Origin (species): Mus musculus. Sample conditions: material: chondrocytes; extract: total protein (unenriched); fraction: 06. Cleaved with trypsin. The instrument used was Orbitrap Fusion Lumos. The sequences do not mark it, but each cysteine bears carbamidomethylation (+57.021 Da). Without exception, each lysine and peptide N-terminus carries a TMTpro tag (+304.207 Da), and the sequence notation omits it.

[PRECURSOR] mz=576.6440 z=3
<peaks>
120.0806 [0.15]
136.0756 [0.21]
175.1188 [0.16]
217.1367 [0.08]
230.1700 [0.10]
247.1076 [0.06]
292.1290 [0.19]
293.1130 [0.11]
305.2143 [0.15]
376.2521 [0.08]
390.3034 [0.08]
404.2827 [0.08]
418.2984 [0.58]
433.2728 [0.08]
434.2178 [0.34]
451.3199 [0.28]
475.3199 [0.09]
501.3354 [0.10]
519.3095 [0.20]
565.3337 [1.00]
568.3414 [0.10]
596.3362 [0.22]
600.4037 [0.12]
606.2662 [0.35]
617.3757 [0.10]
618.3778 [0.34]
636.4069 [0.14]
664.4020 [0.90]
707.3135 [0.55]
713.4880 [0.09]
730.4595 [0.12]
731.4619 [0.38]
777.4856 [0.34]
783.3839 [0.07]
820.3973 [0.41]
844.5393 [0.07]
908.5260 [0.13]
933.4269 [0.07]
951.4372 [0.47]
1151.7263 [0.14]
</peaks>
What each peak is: 175.1188 (y1 +R), 434.2178 (y3 +MQ), 606.2662 (y5 +GD), 707.3135 (y6 +T), 820.3973 (y7 +L), 951.4372 (y8 +M), 418.2984 (b1 +I), 565.3337 (b2 +M[Oxidation]), 664.4020 (b3 +V), 777.4856 (b4 +L), 908.5260 (b5 +M), 933.4269 (y8-H2O), 501.3354 (b2-CH4SO), 600.4037 (b3-CH4SO), 713.4880 (b4-CH4SO), 390.3034 (a1), 636.4069 (a3), 305.2143 (cleaved tag)
Interpretation: IM[Oxidation]VLMLTGDMQR
Estimated confidence: 99%
PTMs: oxidation on M2; Precursor error: -0.2 ppm; Explained intensity: 65%; Backbone bonds with an ion: 9 of 11; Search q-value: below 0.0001; From protein: Collagen alpha-3(VI) chain (Col6a3, E9PWQ3); Position in protein: 2735-2746; Organism: Mus musculus; Precursor neutral mass: 1726.910 Da